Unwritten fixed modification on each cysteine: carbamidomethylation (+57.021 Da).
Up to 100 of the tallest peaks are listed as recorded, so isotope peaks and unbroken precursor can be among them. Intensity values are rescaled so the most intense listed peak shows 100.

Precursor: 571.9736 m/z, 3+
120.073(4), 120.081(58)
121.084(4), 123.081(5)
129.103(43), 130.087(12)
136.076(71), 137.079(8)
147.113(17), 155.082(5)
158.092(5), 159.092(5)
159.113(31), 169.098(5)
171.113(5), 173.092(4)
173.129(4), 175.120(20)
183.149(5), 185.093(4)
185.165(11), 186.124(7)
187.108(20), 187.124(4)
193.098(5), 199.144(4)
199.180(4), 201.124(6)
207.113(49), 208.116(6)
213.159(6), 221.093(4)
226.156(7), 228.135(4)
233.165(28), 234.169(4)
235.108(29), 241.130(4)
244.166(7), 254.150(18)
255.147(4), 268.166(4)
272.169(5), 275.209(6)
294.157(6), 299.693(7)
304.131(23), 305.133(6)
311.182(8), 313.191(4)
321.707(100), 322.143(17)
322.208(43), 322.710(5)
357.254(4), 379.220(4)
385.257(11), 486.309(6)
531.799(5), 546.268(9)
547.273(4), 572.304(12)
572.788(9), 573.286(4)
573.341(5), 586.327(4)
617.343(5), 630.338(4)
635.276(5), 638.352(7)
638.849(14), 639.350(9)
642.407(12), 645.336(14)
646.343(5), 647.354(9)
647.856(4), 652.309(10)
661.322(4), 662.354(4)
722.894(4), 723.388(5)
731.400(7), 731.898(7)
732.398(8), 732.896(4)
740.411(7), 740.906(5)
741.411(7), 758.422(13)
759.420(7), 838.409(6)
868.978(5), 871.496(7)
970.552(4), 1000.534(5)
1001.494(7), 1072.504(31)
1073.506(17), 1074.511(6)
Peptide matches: {"AYSVPGRPEN[Deamidated]TRLPR": "very strong, 99%"}
Modifications: deamidation on N10 | Intensity explained: 59% | Backbone bonds with an ion: 8 of 14 | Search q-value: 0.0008 | Protein match: Putative Vitamin B12 transporter BtuB (NITMOv2_1830, A0A0K2GBC1) | Position in protein: 565-579 | Measured neutral mass: 1712.899 Da
Peaks accounted for: 175.12 y1, 272.17 y2, 385.26 y3, 642.41 y5, 321.71 y5++, 379.22 y6++, 647.35 y11++, 740.41 y13++, 235.11 b2, 322.14 b3, 1072.50 b10, 158.09 y1-NH3, 255.15 y2-NH3, 313.19 y5-NH3++, 638.35 y11-H2O++, 638.85 y11-NH3++, 731.40 y13-H2O++, 304.13 b3-H2O, 207.11 a2, 155.08 int. PG, 159.11 int. SV-CO, 169.10 int. SV-H2O, 187.11 int. SV, 254.15 int. VPG, 311.18 int. PGR, 652.31 int. PGRPEN[Deamidated], 136.08 Y immonium, 137.08 Y immonium isotope, 208.12 a2 isotope, 305.13 b3-H2O isotope, 322.21 y5++ isotope, 322.71 y5++ 2nd isotope, 639.35 y11-NH3++ isotope, 647.86 y11++ isotope, 731.90 y13-H2O++ isotope, 732.40 y13-H2O++ 2nd isotope, 732.90 y13-H2O++ 3rd isotope, 740.91 y13++ isotope, 741.41 y13++ 2nd isotope, 1073.51 b10 isotope, 1074.51 b10 2nd isotope

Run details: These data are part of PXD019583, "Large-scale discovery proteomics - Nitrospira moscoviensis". Sample organism: Nitrospira moscoviensis. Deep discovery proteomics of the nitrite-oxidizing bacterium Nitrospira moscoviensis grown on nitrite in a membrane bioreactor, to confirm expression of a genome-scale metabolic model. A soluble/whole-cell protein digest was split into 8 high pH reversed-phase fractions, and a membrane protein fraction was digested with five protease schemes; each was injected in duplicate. Recorded for this sample: strain: M-1; genome: NZ_CP011801.1; material: cells; medium: NOB mineral salts medium with nitrite; setting: membrane bioreactor, steady state; extract: membrane protein fraction (DDM solubilised). Digestion of the proteins employed trypsin. Instrument: Q Exactive.